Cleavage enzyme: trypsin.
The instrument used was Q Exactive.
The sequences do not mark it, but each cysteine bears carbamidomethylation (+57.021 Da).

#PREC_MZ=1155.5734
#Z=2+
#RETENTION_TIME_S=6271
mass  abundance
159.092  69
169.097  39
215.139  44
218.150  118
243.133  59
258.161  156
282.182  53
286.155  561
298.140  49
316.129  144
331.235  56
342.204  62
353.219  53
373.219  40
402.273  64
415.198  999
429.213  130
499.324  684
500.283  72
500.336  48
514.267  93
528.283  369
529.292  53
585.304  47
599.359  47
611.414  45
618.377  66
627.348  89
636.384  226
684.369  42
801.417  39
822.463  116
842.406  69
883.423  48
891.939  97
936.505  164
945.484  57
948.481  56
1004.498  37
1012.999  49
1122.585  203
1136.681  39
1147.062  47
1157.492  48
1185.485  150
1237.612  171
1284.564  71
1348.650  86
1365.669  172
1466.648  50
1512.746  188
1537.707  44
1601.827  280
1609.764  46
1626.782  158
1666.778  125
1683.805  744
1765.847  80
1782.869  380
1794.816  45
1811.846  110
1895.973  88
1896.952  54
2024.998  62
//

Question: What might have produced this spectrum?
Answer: VWEIVGNFQDWNWHPAIAK (very high)

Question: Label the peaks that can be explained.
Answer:
218.15  y2+
331.24  y3+
402.27  y4+
499.32  y5+
636.38  y6+
822.46  y7+
936.51  y8+
1122.59  y9+
1237.61  y10+
1365.67  y11+
1512.75  y12+
1626.78  y13+
1683.81  y14+
842.41  y14++
1782.87  y15+
891.94  y15++
948.48  y16++
2025.00  y17+
1013.00  y17++
286.16  b2+
415.20  b3+
528.28  b4+
627.35  b5+
684.37  b6+
945.48  b8+
1811.85  b14+
1348.65  y11-NH3+
1609.76  y13-NH3+
1666.78  y14-NH3+
1765.85  y15-NH3+
883.42  y15-NH3++
1004.50  y17-NH3++
1794.82  b14-NH3+
258.16  a2+
500.28  a4+
599.36  a5+
1147.06  precursor-NH3++
169.10  internal PA
215.14  internal EI-CO
243.13  internal EI
282.18  internal PAI
316.13  internal WE
342.20  internal EIV
353.22  internal PAIA
429.21  internal WEI
159.09  W immonium

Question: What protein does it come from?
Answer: SRPBCC family protein (EHO51_04230, A0A3G8M9A3, Methylocystis rosea), residues 36 to 54.

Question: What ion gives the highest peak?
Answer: m/z 415.198 = b3+; the first 3 residues (VWE), charge 1+.

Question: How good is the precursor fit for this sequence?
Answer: Error in ppm: -2.6 (calculated m/z 1155.5764).